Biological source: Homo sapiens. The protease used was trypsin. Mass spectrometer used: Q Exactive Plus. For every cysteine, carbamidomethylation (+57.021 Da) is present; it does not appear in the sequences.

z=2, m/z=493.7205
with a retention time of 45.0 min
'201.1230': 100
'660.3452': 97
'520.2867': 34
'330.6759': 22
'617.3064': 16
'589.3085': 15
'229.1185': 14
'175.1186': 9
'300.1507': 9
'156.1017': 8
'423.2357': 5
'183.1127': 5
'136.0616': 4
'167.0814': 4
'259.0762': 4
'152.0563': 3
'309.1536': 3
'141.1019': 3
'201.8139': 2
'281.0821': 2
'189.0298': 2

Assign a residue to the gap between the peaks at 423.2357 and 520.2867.
The step is 97.0510; proline (P) has residue mass 97.0528 and matches it.

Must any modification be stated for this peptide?
Yes, the peptide carries phosphorylation on S4.

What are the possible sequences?
1. DIAS[Phospho]PTFR (prob. 99%)

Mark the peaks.
175.1186 -> y(1) | 423.2357 -> y(3) | 520.2867 -> y(4) | 229.1185 -> b(2) | 300.1507 -> b(3) | 589.3085 -> y(5)-H3PO4 | 660.3452 -> y(6)-H3PO4 | 330.6759 -> y(6)-H3PO4++ | 201.1230 -> a(2)